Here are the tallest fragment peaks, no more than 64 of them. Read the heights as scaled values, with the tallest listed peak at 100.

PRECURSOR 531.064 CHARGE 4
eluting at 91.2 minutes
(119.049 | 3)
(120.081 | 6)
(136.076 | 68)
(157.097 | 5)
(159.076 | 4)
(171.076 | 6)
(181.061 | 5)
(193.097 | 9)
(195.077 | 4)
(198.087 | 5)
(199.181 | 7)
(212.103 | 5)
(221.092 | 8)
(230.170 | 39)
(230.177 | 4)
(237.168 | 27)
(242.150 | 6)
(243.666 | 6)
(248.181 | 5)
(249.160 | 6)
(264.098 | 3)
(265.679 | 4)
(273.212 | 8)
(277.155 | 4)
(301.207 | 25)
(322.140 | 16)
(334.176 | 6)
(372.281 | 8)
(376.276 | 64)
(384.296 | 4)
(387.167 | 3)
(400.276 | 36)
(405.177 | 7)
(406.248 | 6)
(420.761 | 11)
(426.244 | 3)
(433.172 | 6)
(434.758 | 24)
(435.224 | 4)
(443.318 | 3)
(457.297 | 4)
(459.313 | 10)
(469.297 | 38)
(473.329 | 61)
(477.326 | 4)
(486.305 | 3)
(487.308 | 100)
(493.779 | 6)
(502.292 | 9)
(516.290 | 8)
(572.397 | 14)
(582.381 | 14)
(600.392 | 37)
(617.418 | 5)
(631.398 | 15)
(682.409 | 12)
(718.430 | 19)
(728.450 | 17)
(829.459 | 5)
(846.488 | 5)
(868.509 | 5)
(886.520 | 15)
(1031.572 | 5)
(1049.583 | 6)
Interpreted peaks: y1+ +K[TMT6plex] at 376.28; y2+ +P at 473.33; y2++ at 237.17; y3++ +G at 265.68; y4+ +T at 631.40; y5+ +S at 718.43; y6+ +Q at 846.49; b1+ +[TMT6plex]-A at 301.21; b2+ +V at 400.28; b3+ +S at 487.31; b4+ +I at 600.39; b5+ +Q at 728.45; b7+ +TG at 886.52; b8+ +Y at 1049.58; y6-NH3+ at 829.46; b3-H2O+ at 469.30; b4-H2O+ at 582.38; b7-H2O+ at 868.51; b8-H2O+ at 1031.57; a1+ at 273.21; a2+ at 372.28; a3+ at 459.31; a4+ at 572.40; int TG at 159.08; int GY-CO at 193.10; int GY at 221.09; int IQ at 242.15; int YL-CO at 249.16; int YL at 277.16; int TGY at 322.14; int GYL at 334.18; int TGYL at 435.22; imm(Y) at 136.08; cleaved tag at 230.17
Leading candidate: [TMT6plex]-AVSIQTGYLIQSTGPK[TMT6plex]
P(correct): 0.99
Alternative assignments: none in contention
Cleavages seen: 13 of 15
Protein: START domain-containing protein 10 (STARD10, Q9Y365)
Protein's organism: Homo sapiens
Neutral mass: 2120.227 Da
Residues whose order the peaks leave open: T6-G7

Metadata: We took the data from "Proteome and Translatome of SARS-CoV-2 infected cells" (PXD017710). Sample source (organism): Homo sapiens. Methanol/chloroform precipitation, urea lysis, LysC/trypsin digestion, C18 SepPak desalting, TMT labelling, pooling, high-pH reversed-phase fractionation (8 fractions); Q Exactive HF. Enzyme: trypsin. Instrument: Q Exactive HF; fragmentation: HCD.